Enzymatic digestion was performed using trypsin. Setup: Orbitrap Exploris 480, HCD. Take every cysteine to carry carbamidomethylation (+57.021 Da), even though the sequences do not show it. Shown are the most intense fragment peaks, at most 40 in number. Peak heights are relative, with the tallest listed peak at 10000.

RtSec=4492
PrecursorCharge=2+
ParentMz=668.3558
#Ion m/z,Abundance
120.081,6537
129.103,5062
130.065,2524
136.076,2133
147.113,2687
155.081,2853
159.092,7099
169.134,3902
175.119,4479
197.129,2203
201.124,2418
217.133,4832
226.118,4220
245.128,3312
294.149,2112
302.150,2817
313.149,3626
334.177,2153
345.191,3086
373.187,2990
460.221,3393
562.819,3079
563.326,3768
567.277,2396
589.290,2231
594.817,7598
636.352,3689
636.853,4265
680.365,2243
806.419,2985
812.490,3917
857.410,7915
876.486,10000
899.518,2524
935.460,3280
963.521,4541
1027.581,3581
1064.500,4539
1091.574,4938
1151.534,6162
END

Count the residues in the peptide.
13 amino acid residues.

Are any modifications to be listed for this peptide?
Reportable modification: yes; oxidation on M12.

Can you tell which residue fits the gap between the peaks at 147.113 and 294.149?
That is a gap of 147.036, so it matches methionine (M) with oxidation (residue mass 147.035).

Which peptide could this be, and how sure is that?
FPGASPVLTTAM(ox)K
Confidence: 99%

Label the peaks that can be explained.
[(120.08, "imm F"), (129.10, "y1-18"), (147.11, "y1"), (217.13, "a2"), (226.12, "internal PGA"), (245.13, "b2"), (294.15, "y2"), (302.15, "b3"), (313.15, "internal PGAS"), (345.19, "a4"), (373.19, "b4"), (460.22, "b5"), (562.82, "y12-64^2"), (563.33, "y12-64^2 isotope"), (567.28, "y5"), (594.82, "y12^2"), (636.35, "precursor-64^2"), (636.85, "precursor-64^2 isotope"), (680.37, "y6"), (812.49, "y8-64"), (876.49, "y8"), (899.52, "y9-64"), (963.52, "y9"), (1027.58, "y11-64"), (1091.57, "y11")]
Probably co-isolated: WSEENEFLQR [z=2] - y1 175.12, y6 806.42, y7 935.46, y8 1064.50, y9 1151.53